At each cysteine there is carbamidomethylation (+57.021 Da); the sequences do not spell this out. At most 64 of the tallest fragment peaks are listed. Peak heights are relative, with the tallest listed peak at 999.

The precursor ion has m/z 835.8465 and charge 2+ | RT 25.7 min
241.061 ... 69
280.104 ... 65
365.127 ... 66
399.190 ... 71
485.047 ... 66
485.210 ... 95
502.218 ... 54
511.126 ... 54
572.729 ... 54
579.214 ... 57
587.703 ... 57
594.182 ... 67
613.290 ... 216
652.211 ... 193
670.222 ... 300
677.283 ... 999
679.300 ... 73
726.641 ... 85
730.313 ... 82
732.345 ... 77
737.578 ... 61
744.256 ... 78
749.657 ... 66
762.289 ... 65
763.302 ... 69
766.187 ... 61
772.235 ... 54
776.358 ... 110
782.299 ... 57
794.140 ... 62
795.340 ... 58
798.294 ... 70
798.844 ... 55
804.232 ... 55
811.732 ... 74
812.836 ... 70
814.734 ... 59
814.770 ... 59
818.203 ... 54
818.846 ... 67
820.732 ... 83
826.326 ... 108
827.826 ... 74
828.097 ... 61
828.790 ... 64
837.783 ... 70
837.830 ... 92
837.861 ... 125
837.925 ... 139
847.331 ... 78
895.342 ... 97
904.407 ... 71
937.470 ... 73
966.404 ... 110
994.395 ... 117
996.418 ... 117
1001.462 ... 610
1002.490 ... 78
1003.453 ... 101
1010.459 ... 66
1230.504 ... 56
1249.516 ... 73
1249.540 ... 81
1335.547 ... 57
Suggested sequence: FGMSSCPQVPM(+15.99)EER
P(correct): 90%
Mods: oxidation on M11 | Molecular formula: C68H107N19O24S3 | Calculated monoisotopic mass: 1669.6898 Da | Precursor mass error: -6.8 ppm | Share of listed intensity explained: 46% | Backbone bonds with an ion: 5 of 13 | Residues the ladder does not order: F1-M3, S4-C6, P10-R14
Interpreted peaks:
y5: 677.28
y6: 776.36
y7: 904.41
y8: 1001.46
y11: 1335.55
b6: 670.22
b8: 895.34
b9: 994.40
y5-CH4SO: 613.29
y9-NH3++: 572.73
y10-H2O: 1230.50
b6-H2O: 652.21
a9: 966.40
CPQV internal: 485.21

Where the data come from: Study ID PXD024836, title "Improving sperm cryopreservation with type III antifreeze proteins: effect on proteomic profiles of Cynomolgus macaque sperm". Proteins were digested with trypsin. The instrument used was timsTOF Pro.